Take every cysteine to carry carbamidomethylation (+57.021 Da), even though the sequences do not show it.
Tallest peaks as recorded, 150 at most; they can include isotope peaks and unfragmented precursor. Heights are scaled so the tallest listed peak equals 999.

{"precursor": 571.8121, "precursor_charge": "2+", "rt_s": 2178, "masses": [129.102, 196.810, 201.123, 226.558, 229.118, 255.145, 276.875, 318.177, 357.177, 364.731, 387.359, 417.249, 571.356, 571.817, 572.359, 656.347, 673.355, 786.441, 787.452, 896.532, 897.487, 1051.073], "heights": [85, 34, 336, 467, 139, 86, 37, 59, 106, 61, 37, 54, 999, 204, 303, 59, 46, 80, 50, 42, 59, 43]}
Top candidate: DLQIQQVGNK 0.99
Chemical formula: C48H83N15O17 | Share of listed intensity explained: 30% | Bond coverage: 5 of 9 | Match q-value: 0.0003 | From protein: Beta-glucosidase (SAMN02745226_00449, A0A1M7S474) | Organism: Fervidobacterium gondwanense | Measured neutral mass: 1141.610 Da | Order taken from the database: D1-L2, G8-K10
Peaks accounted for: 201.12 = a2, 229.12 = b2, 357.18 = b3, 129.10 = y1-H2O, 786.44 = y7, 897.49 = y8-NH3, 318.18 = y3, 656.35 = y6-NH3, 417.25 = y4, 673.36 = y6

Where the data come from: Sample from Fervidobacterium gondwanense DSM 13020. The study asks which enzymes thermophilic Fervidobacterium strains use to degrade feather keratin, comparing cells grown on chicken feather or glucose as sole carbon source. This dataset covers the non-keratinolytic strain F. gondwanense DSM 13020, used as a negative control, with both cellular proteome and exoproteome analysed by label-free shotgun proteomics. Experimental condition: strain: DSM 13020; genome: CP126501. Digestion: trypsin. Source instrument: Orbitrap Exploris 480.